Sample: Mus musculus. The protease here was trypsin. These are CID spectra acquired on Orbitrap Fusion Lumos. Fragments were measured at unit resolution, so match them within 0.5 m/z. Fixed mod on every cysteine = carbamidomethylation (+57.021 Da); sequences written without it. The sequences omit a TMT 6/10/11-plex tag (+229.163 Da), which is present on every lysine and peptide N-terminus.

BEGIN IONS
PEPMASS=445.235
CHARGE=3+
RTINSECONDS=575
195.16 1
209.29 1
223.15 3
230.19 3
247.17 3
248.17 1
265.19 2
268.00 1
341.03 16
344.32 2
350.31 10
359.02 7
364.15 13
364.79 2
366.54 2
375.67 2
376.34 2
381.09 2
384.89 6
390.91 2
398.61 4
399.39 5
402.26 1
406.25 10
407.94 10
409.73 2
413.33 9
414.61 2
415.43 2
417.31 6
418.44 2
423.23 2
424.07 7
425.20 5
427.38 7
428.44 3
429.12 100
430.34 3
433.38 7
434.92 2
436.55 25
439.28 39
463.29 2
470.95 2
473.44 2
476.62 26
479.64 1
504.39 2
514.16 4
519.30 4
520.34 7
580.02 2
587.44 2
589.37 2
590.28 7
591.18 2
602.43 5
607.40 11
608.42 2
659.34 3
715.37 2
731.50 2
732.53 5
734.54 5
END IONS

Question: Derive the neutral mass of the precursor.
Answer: 1332.683 Da, which is the difference m/z − 1.00728 multiplied by 3.

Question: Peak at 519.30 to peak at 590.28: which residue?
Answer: The separation is 70.98, consistent with alanine (A) at residue mass 71.04.

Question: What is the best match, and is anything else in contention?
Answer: CEAHSGSK
Assignment confidence: 0.98

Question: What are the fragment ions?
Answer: 376.34 is y(1) +K, 463.29 is y(2) +S, 520.34 is y(3) +G, 607.40 is y(4) +S, 519.30 is b(2) +CE, 590.28 is b(3) +A, 364.15 is b(4)^2 +H, 407.94 is b(5)^2 +S, 436.55 is b(6)^2 +G, 439.28 is p-H2O^3, 591.18 is b(3) M+1, 608.42 is y(4) M+1

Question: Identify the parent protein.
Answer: Intercellular adhesion molecule 1 (Icam1, P13597), residues 334 to 341.

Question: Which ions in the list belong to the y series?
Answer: y1, y2, y3 and y4.

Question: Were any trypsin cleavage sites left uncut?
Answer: None present.